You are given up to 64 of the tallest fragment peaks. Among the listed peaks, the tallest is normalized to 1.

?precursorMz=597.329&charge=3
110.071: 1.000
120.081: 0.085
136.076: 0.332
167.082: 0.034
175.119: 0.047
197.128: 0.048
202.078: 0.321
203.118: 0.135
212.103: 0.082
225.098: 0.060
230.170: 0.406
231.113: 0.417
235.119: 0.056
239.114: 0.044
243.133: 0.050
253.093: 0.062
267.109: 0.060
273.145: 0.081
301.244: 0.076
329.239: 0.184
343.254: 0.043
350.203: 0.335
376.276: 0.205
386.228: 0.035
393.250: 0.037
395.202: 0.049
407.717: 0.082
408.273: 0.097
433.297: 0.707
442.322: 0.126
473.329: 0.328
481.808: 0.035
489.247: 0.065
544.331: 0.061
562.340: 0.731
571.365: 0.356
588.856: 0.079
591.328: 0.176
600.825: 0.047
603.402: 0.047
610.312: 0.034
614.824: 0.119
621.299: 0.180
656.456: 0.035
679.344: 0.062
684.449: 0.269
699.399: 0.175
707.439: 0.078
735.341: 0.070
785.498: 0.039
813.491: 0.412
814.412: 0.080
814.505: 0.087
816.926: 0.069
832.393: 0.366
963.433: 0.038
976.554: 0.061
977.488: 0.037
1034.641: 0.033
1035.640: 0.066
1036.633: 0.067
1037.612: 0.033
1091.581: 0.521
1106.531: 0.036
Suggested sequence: [+229.1629]-VIELEYDHEGK[+229.1629] [99%]
Calculated monoisotopic mass: 1788.9664 Da
Bonds covered: 10 of 10
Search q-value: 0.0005
Measured neutral mass: 1788.965 Da
Fragment assignments:
110.071,imm. H
136.076,imm. Y
225.098,DH-CO internal
230.170,whole tag
239.114,HE-CO internal
243.133,IE internal
253.093,DH internal
267.109,HE internal
301.244,a1
329.239,b1
350.203,y4++
376.276,y1
407.717,y5++
433.297,y2
442.322,b2
489.247,y6++
544.331,y3-H2O
562.340,y3
571.365,b3
591.328,prec-H2O+++
610.312,y8++
614.824,b8++
656.456,a4
679.344,b9++
684.449,b4
699.399,y4
785.498,a5
813.491,b5
976.554,b6
977.488,y6
1091.581,b7
1106.531,y7

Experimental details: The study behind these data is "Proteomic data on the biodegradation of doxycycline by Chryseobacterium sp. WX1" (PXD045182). The sample material stems from Chryseobacterium sp. P567. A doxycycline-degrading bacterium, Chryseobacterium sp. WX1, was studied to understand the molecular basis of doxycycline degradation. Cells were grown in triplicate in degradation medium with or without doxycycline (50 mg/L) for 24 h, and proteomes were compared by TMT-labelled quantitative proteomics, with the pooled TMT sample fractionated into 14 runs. Enzyme: trypsin. These are HCD spectra acquired on Orbitrap Exploris 480.